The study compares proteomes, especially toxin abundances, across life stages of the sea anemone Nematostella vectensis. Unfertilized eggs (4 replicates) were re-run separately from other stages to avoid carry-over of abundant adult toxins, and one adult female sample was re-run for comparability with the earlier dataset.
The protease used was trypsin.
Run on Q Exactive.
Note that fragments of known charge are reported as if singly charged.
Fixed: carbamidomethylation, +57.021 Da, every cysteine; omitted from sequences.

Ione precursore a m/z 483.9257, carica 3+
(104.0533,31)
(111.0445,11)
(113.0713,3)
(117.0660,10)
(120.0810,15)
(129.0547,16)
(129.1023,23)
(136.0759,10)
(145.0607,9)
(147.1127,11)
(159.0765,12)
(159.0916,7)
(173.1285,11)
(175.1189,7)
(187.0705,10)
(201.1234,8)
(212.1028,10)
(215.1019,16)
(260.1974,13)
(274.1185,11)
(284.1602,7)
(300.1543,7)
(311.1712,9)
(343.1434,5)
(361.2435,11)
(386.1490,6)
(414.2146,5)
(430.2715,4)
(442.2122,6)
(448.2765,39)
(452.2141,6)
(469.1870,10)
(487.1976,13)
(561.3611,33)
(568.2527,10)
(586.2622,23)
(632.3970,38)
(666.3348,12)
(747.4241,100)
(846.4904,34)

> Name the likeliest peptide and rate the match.
GSMGATVVDALSTLK - confident

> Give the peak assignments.
y7 (747.42), y4 (448.28), y6 (632.40), y8 (846.49), y5 (561.36), immonium M (104.05), b7-H2O (586.26), y1-H2O (129.10), internal-VD (215.10), y2 (260.20), b6-H2O (487.20), internal-DA-CO (159.08), y1 (147.11), internal-TV-CO (173.13), y3 (361.24), a2 (117.07), internal-DA (187.07), b2 (145.06), internal-TV (201.12), internal-DAL (300.15), b5-H2O (386.15)